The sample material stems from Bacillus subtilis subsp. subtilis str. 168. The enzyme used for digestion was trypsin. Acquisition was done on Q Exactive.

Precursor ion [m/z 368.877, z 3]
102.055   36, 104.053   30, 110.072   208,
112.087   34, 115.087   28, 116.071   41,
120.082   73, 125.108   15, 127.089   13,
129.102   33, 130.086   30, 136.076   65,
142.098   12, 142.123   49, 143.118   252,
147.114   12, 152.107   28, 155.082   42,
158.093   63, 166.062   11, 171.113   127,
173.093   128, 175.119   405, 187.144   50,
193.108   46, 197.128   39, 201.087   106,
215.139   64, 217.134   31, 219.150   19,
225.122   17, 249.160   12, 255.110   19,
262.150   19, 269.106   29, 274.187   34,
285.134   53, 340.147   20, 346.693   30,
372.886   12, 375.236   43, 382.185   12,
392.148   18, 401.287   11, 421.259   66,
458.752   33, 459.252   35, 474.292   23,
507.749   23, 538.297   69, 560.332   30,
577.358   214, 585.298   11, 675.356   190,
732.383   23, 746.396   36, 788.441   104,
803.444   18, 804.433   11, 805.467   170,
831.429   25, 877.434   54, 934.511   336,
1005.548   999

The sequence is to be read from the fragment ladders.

The 3+ precursor at m/z 368.877 corresponds to a neutral mass of 1103.609 Da.

y ions in order from the C-terminus, measured from water plus a proton (19.018):
y1 175.119: +156.101 = R
y2 274.187: +99.068 = V
y3 421.259: +147.072 = F
y4 577.358: +156.099 = R
y6 805.467: +228.109 = a gap consistent with D + L/I, or E + V, or M + P
y7 934.511: +129.044 = E
y8 1005.548: +71.037 = A
Interval from the last y ion to the full peptide (MH+): 99.07 = V

b series, N-terminal residue first, counted from a proton (1.007):
b2 171.113: +170.106 = a gap consistent with A + V, or G + L/I
b(n) 831.429: +660.316 = an unresolved gap
How far from the last b ion to MH+ minus water? 255.18 = a gap consistent with R + V

What the steps support is VAE<228.109>RFVR; they leave the rest open.

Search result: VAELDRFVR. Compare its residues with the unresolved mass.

LD accounts for the 228.109 gap (calc. 228.111).
Calculated mass 1103.609 Da; observed 1103.609 Da.

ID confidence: near certain
Interpreted peaks: 1005.548 -> y8 | 175.119 -> y1 | 934.511 -> y7 | 143.118 -> a2 | 577.358 -> y4 | 675.356 -> y5-NH3 | 805.467 -> y6 | 173.093 -> int(AE-CO) | 171.113 -> b2 | 201.087 -> int(AE) | 788.441 -> y6-NH3 | 120.082 -> immonium F | 421.259 -> y3 | 158.093 -> y1-NH3 | 102.055 -> immonium E | 459.252 -> y7-H2O 2+ iso1 | 112.087 -> immonium R-NH3 | 274.187 -> y2 | 458.752 -> y7-H2O 2+ | 560.332 -> y4-NH3 | 346.693 -> y5 2+ | 831.429 -> b7 | 803.444 -> a7